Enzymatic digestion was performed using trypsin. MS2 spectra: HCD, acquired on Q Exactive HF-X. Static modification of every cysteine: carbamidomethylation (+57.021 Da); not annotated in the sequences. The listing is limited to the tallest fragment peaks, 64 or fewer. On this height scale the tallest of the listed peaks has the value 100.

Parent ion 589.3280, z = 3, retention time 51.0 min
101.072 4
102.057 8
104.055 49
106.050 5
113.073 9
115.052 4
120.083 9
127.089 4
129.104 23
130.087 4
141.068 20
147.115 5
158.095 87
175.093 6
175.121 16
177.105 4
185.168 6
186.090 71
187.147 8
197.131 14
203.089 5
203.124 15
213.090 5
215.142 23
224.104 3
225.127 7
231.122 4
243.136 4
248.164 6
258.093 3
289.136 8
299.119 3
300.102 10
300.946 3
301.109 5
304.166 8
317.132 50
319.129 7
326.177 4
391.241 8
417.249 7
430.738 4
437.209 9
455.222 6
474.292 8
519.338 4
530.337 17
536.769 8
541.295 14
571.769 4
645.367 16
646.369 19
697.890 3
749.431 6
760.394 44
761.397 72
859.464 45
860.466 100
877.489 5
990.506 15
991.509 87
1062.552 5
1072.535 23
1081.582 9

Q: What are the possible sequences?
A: ELETIVGFQTEKPFK
Probability correct: 99%
Alternative assignments: none found

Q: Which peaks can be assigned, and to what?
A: 101.072 is Imm-Q; 102.057 is a1; 120.083 is Imm-F; 129.104 is y1-H2O; 130.087 is y1-NH3; 147.115 is y1; 215.142 is a2; 225.127 is b2-H2O; 243.136 is b2; 391.241 is y3; 430.738 is y7-NH3++; 455.222 is b4-H2O; 519.338 is y4; 541.295 is y9++; 697.890 is y12++; 749.431 is y6; 860.466 is y7-NH3; 877.489 is y7; 1081.582 is y9
Another precursor seems to contribute: NAMVDDLLER/2 at m/z 588.30, with 175.121 is y1; 186.090 is b2; 304.166 is y2; 317.132 is b3; 417.249 is y3; 530.337 is y4; 645.367 is y5; 760.394 is y6; 859.464 is y7; 990.506 is y8